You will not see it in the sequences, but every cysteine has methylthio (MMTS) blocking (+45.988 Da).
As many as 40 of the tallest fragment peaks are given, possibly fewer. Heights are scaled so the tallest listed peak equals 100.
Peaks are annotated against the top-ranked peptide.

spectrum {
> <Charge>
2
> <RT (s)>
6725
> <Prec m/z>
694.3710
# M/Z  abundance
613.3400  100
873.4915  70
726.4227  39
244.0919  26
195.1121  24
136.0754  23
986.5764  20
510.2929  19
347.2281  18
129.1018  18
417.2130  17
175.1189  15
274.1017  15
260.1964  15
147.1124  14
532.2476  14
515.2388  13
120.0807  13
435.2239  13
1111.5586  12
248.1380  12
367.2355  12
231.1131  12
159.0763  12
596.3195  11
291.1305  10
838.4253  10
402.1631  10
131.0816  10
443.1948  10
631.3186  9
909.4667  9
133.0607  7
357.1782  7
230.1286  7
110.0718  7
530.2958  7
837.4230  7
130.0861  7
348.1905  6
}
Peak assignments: 175.1189 = y1, 613.3400 = y5, 726.4227 = y6, 873.4915 = y7, 986.5764 = y8, 159.0763 = b2, 274.1017 = b3, 402.1631 = b4, 515.2388 = b5, 596.3195 = y5-NH3, 131.0816 = a2, 244.0919 = internal DQ, 357.1782 = internal DQL, 120.0807 = imm(F)
Potential peptides:
1. SADQLFIPNNIR - 99%
Formula: C61H98N18O19
Monoisotopic mass: 1386.7256 Da
Mass error: +1.4 ppm
Cleavages seen: 7 of 11
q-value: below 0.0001
Protein's organism: Saccharomyces cerevisiae

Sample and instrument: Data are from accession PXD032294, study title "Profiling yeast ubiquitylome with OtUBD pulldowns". The sample analysed here came from Saccharomyces cerevisiae. The sample: material: whole cell lysate, affinity pulldown eluate; medium: YPD; time: mid-exponential phase. Digestion: trypsin. Instrument used: Q Exactive.